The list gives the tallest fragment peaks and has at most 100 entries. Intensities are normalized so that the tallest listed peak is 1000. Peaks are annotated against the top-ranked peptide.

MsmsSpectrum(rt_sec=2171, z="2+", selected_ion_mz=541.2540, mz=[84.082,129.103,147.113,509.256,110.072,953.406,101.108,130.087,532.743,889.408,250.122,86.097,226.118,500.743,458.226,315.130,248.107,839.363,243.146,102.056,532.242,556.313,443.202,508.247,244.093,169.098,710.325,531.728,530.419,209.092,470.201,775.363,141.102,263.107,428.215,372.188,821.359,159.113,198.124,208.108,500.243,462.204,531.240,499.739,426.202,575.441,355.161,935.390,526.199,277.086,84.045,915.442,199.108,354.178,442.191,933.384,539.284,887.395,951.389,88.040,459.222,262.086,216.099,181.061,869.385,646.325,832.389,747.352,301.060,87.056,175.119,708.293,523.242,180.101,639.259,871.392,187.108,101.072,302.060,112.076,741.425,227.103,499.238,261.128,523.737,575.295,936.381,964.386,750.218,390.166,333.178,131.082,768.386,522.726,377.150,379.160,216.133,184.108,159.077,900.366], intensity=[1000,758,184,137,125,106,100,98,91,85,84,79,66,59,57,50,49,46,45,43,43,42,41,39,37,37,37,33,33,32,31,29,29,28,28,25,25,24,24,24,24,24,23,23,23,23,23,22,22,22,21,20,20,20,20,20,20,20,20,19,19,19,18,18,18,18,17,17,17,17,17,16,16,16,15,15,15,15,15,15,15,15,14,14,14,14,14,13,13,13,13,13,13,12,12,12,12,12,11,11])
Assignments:
* 84.082 = imm K-NH3
* 129.103 = y(1)-H2O
* 147.113 = y(1)
* 509.256 = p-CH4SO 2+
* 953.406 = y(8)
* 101.108 = a(1)
* 130.087 = y(1)-NH3
* 532.743 = p-NH3 2+
* 889.408 = y(8)-CH4SO
* 250.122 = y(2)
* 86.097 = imm L/I
* 226.118 = b(2)-NH3
* 315.130 = int(NEA)
* 839.363 = y(7)
* 243.146 = b(2)
* 102.056 = imm E
* 532.242 = p-H2O 2+
* 556.313 = b(5)
* 710.325 = y(6)
* 775.363 = y(7)-CH4SO
* 428.215 = int(NEAL)
* 372.188 = b(3)
* 821.359 = y(7)-H2O
* 462.204 = y(4)-CH4SO
* 426.202 = b(4)-NH3
* 355.161 = b(3)-NH3
* 935.390 = b(8)
* 526.199 = y(4)
* 84.045 = imm E-H2O
* 354.178 = b(3)-H2O
* 539.284 = b(5)-NH3
* 646.325 = y(6)-CH4SO
* 832.389 = b(7)
* 87.056 = imm N
* 936.381 = y(8)-NH3
* 768.386 = b(7)-CH4SO
* 379.160 = y(3)
Rank 1: KNEALM[Oxidation]ECK
Confidence: almost certain, 99%
Theoretical neutral mass: 1080.4944 Da
Mass error: -0.8 ppm
Explained intensity: 70%
Bonds covered: 7 of 8
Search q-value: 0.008
Taxon: Homo sapiens
Order not fixed by the main ion series: A4-L5

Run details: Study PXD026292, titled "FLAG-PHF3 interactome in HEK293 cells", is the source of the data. The sample was sourced from Homo sapiens. Experimental condition: strain: HEK293T; material: cells (anti-FLAG immunoprecipitate); time: 48 h after transfection. For digestion, trypsin was used. For these measurements the instrument was Q Exactive and fragmentation was done by HCD.